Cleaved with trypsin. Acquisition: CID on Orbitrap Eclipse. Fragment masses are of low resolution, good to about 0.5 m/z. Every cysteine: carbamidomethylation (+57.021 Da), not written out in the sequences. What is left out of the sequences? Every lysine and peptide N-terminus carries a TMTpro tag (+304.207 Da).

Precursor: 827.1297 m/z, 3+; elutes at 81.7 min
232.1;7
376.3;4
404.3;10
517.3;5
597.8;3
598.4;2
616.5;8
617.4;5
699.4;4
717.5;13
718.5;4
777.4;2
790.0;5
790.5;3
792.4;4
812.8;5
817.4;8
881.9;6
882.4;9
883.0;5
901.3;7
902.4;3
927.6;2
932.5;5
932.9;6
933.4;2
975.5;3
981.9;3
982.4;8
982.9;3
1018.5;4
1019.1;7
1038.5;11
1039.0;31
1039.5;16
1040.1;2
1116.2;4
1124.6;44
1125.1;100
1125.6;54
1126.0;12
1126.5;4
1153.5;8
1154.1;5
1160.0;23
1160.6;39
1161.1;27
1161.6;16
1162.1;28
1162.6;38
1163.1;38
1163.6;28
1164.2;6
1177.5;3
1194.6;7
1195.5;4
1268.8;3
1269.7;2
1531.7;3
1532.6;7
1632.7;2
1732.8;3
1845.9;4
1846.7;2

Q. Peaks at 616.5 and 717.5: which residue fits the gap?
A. The difference is 101.0, which corresponds to threonine (T), residue mass 101.0.

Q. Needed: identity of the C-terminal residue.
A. Arginine, symbol R.

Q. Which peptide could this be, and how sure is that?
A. VLVTPLGGGGLPGRPSWSPDGR, probability 0.99

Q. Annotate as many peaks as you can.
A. {"y2": 232.1, "a1": 376.3, "b1": 404.3, "b2": 517.3, "b3-H2O": 598.4, "b3": 616.5, "y6-H2O": 699.4, "b4": 717.5, "b4 M+1": 718.5, "b14 2+": 790.0, "y18 2+ or b16 2+": 882.4, "y8": 901.3, "y8 M+1": 902.4, "b6": 927.6, "y19 2+": 932.5, "y20 2+": 981.9, "b18 2+": 1019.1, "y21 2+": 1039.0, "y9-H2O": 1039.5, "b20 2+": 1125.1, "b21 2+": 1153.5, "y11-NH3": 1194.6, "y11-NH3 M+1": 1195.5, "b11": 1268.8, "b11 M+1": 1269.7}